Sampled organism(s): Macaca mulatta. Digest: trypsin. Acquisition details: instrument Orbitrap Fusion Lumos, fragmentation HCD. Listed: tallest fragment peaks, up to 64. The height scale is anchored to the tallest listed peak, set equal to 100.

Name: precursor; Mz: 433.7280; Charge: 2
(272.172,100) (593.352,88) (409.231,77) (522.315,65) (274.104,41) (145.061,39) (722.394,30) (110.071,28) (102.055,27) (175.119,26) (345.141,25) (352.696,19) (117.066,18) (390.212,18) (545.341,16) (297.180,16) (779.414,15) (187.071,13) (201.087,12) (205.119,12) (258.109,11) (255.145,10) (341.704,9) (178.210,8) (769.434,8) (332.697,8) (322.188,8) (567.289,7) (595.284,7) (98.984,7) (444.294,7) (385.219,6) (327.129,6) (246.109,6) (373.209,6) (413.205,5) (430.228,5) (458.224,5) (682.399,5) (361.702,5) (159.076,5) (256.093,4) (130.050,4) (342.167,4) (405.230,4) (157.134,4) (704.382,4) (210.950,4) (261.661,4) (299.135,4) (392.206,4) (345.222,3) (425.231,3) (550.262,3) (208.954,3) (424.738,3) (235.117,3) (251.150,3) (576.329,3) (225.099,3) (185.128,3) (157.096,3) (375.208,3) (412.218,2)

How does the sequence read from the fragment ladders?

In neutral form, the 2+ precursor at m/z 433.7280 has a mass of 865.441 Da.

Here is the y series, read from the C-terminus and starting from water plus a proton (19.018):
y1 175.119: +156.101 = R
y2 272.172: +97.053 = P
y3 409.231: +137.059 = H
y4 522.315: +113.084 = L/I
y5 593.352: +71.037 = A
y6 722.394: +129.042 = E
y7 779.414: +57.020 = G
MH+ minus the last y ion: 87.03 = S

Start at 1.007 (a proton) and follow the b series from the N-terminus:
b2 145.061: +144.054 = maybe G + S; order not shown
b3 274.104: +129.043 = E
b4 345.141: +71.037 = A
b5 458.224: +113.083 = L/I
b6 595.284: +137.060 = H
Remainder from the last b ion to MH+ minus water: 253.15 = maybe P + R; order not shown

Assigned peptide SGEALHPR, theoretical mass 865.441 Da. These steps cannot tell L from I.

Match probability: 0.99
Marked peaks: y1 = 175.119, y2 = 272.172, y3 = 409.231, y4 = 522.315, y4(2+) = 261.661, y5 = 593.352, y5(2+) = 297.180, y6 = 722.394, y6(2+) = 361.702, y7 = 779.414, y7(2+) = 390.212, b2 = 145.061, b3 = 274.104, b4 = 345.141, b5 = 458.224, b6 = 595.284, y2-17 = 255.145, y3-17 = 392.206, y5-17 = 576.329, y6-18 = 704.382, y6-18(2+) = 352.696, b3-18 = 256.093, b4-18 = 327.129, a2 = 117.066, a3 = 246.109, a5 = 430.228, a6 = 567.289, internal AL-28 = 157.134, internal GE-28 = 159.076, internal AL = 185.128, internal GE = 187.071, internal EA = 201.087, internal HP = 235.117, internal LH = 251.150, internal GEA = 258.109, internal ALH = 322.188, imm(E) = 102.055, imm(H) = 110.071